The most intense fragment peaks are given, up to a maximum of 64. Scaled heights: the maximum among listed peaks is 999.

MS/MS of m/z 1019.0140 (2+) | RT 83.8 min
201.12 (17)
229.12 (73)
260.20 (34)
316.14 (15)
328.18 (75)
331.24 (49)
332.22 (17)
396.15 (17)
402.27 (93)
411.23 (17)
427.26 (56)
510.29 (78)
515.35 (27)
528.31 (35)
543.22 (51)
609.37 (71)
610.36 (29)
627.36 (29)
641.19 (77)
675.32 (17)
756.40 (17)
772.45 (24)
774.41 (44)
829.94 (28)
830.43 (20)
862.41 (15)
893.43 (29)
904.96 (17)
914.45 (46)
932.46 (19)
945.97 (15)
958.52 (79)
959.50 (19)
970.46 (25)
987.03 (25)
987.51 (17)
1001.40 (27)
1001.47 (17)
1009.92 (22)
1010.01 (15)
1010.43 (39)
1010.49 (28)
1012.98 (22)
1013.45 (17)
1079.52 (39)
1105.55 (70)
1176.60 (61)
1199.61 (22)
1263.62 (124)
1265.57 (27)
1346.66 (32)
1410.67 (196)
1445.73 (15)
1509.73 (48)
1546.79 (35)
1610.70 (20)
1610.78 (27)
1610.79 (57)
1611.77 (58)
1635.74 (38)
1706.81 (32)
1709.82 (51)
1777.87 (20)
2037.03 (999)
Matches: {"DLVVTVM(+15.99)SAM(+15.99)GEEQIAALK": "secure"}
Mods: oxidation on M7 and oxidation on M10
Bond coverage: 14 of 18
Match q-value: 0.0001
Neutral mass: 2036.013 Da
Stretches of unproven order: D1-L2, G11-E12, E13-Q14, L18-K19
Interpreted peaks:
mz,ion
260.20,y(2)
331.24,y(3)
402.27,y(4)
515.35,y(5)
772.45,y(7)
958.52,y(9)
1105.55,y(10)
1176.60,y(11)
1263.62,y(12)
1410.67,y(13)
1509.73,y(14)
1610.78,y(15)
1709.82,y(16)
904.96,y(17)^2+
229.12,b(2)
328.18,b(3)
427.26,b(4)
528.31,b(5)
774.41,b(7)
932.46,b(9)
1079.52,b(10)
1265.57,b(12)
1635.74,b(15)
1706.81,b(16)
1777.87,b(17)
1346.66,y(13)-CH4SO
1445.73,y(14)-CH4SO
1546.79,y(15)-CH4SO
510.29,b(5)-H2O
609.37,b(6)-H2O
756.40,b(7)-H2O
914.45,b(9)-H2O
201.12,a(2)
1010.01,p-H2O^2+
1010.49,p-NH3^2+
2037.03,p

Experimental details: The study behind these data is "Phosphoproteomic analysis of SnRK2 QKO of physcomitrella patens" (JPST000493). Recorded for this sample: organism: Physcomitrella patens. Enzymatic digestion was performed using trypsin. Acquisition was done on TripleTOF 5600.